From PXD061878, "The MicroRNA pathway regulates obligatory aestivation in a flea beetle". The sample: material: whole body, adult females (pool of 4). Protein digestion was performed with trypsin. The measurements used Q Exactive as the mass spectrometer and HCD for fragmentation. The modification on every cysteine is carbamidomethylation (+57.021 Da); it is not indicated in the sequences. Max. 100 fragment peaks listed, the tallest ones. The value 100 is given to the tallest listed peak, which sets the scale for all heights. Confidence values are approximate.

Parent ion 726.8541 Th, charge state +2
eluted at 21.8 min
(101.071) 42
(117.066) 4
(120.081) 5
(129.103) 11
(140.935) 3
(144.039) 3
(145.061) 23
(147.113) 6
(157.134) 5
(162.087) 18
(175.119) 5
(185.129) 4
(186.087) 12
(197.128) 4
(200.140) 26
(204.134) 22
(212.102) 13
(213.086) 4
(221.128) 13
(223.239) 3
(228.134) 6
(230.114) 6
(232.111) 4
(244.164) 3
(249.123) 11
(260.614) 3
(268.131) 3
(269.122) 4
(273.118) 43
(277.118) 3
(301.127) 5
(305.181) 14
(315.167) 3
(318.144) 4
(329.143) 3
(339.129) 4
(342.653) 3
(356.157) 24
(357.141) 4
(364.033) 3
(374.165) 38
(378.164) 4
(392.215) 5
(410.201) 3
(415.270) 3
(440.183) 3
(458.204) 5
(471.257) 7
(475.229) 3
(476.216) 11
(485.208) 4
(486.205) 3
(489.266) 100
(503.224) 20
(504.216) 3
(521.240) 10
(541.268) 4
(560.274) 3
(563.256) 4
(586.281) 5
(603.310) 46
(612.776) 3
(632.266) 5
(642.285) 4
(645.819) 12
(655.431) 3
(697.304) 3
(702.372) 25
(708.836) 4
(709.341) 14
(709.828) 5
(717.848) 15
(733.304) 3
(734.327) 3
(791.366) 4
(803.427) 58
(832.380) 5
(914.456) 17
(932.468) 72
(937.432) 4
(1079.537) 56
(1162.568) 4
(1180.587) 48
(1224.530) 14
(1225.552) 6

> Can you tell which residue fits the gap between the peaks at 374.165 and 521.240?
Taking the difference yields 147.075, in agreement with phenylalanine (F), residue mass 147.068.

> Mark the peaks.
101.071: immonium Q, 117.066: a2, 120.081: immonium F, 129.103: y1-H2O, 145.061: b2, 147.113: y1, 186.087: internal GQ, 204.134: y2, 212.102: internal NP, 221.128: internal TF-CO, 230.114: internal QT, 249.123: internal TF, 273.118: b3, 277.118: internal FE, 305.181: y3, 315.167: internal TVN, 356.157: b4-H2O, 357.141: b4-NH3, 374.165: b4, 378.164: internal TFE, 392.215: y4, 471.257: y5-H2O, 489.266: y5, 503.224: b5-H2O, 504.216: b5-NH3, 521.240: b5, 586.281: y6-NH3, 603.310: y6, 632.266: b6-H2O, 645.819: y12-H2O++, 702.372: y7, 717.848: p-H2O++, 733.304: b7-H2O, 803.427: y8, 832.380: b8-H2O, 914.456: y9-H2O, 932.468: y9, 1079.537: y10, 1162.568: y11-H2O, 1180.587: y11

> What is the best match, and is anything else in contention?
1. SGQTFETVNPSTGK (confident)

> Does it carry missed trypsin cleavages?
Missed sites: 0.

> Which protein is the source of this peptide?
Aldehyde dehydrogenase domain-containing protein (PSYICH_LOCUS13986, A0A9P0GKG8), residues 47 to 60.

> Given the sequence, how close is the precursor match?
Calculated m/z: 726.8519; error: +3.0 ppm.